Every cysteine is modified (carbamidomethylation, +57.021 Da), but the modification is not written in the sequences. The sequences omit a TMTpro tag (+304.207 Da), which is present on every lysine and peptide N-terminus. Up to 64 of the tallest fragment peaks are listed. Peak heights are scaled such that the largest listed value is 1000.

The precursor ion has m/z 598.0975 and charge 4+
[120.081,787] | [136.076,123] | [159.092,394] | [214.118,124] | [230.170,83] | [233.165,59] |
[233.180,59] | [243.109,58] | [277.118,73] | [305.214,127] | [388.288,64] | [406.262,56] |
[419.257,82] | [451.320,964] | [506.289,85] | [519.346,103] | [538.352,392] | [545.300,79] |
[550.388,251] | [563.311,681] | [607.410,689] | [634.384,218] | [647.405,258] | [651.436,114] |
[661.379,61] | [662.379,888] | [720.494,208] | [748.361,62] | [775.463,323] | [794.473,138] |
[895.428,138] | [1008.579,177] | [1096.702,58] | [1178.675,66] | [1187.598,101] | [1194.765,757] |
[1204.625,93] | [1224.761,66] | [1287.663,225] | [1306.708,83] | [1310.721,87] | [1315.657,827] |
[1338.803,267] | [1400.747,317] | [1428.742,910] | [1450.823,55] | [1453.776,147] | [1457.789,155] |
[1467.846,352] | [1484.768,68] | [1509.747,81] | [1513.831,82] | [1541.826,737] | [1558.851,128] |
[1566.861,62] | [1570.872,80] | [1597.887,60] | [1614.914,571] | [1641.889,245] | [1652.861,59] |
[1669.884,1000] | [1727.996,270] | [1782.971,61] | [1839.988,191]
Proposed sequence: NSGVLFENQLLQIGVK and a sodium ion in place of a proton (+21.982 Da), position not fixed by the fragments (confidence 90%)
Observed mass: 2388.361 Da
Peak identities: 451.320 is y1, 550.388 is y2, 607.410 is y3, 720.494 is y4, 1467.846 is y10, 1614.914 is y11, 1727.996 is y12, 419.257 is b1, 506.289 is b2, 563.311 is b3, 662.379 is b4, 775.463 is b5, 1187.598 is b8, 1315.657 is b9, 1428.742 is b10, 1541.826 is b11, 1669.884 is b12, 1782.971 is b13, 1839.988 is b14, 1450.823 is y10-NH3, 1597.887 is y11-NH3, 545.300 is b3-H2O, 1652.861 is b12-NH3, 634.384 is a4, 1287.663 is a9, 1400.747 is a10, 1513.831 is a11, 1641.889 is a12, 243.109 is internal NQ, 120.081 is F immonium, 305.214 is cleaved tag

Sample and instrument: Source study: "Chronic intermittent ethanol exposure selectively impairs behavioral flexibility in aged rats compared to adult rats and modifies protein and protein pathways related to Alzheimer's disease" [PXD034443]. The specimen is from Rattus norvegicus. Experimental condition: material: hippocampus; time: aged (70 weeks old at start); tmt mix: ethanol gavage and water gavage rats; fraction: 14. The enzyme used for digestion was trypsin. Measured on Q Exactive HF.